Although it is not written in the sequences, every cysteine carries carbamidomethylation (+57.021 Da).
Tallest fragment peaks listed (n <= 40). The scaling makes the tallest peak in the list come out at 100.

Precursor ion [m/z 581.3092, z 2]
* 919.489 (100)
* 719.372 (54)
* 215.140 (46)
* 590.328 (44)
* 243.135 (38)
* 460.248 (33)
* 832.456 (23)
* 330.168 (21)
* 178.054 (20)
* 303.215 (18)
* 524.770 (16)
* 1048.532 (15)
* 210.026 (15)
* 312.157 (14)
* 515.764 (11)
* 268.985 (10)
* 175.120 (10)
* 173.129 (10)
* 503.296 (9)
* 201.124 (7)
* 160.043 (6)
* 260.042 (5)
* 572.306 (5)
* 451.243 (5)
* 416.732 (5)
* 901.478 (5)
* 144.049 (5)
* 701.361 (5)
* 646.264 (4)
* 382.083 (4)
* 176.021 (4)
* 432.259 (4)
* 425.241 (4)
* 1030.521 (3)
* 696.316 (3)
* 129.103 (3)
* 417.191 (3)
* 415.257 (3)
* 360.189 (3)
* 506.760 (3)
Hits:
1. LESLESAEKR - high
Formula: C48H84N14O19
Calculated monoisotopic mass: 1160.6037 Da
Share of listed intensity explained: 85%
Cleavages seen: 9 of 9
Protein: 3-oxoacyl-[acyl-carrier-protein] synthase 2 (fabF, Q1Q2X4)
Location: 233-242
Precursor neutral mass: 1160.604 Da
Termini: one end was not made by the enzyme
Order not shown by the fragments: none
Peak annotations:
internal-SL-CO: 173.129
y1: 175.120
internal-SL: 201.124
a2: 215.140
b2: 243.135
y2: 303.215
b3-H2O: 312.157
b3: 330.168
y6++: 360.189
y7++: 416.732
b4-H2O: 425.241
y3: 432.259
y8-H2O++: 451.243
y8++: 460.248
y4: 503.296
y9-H2O++: 515.764
y9++: 524.770
parent-H2O++: 572.306
y5: 590.328
y6-H2O: 701.361
y6: 719.372
y7: 832.456
y8-H2O: 901.478
y8: 919.489
y9-H2O: 1030.521
y9: 1048.532

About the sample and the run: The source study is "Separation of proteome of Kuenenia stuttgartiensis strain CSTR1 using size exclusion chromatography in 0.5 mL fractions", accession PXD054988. The sample analysed here came from Candidatus Kuenenia stuttgartensis. The sample: run type: fraction series; strain: CSTR1; material: cell extract; extract: size exclusion fraction F17 (0.5 mL); fraction: F17. Digestion enzyme: trypsin. Run on Orbitrap Fusion, fragmented with HCD.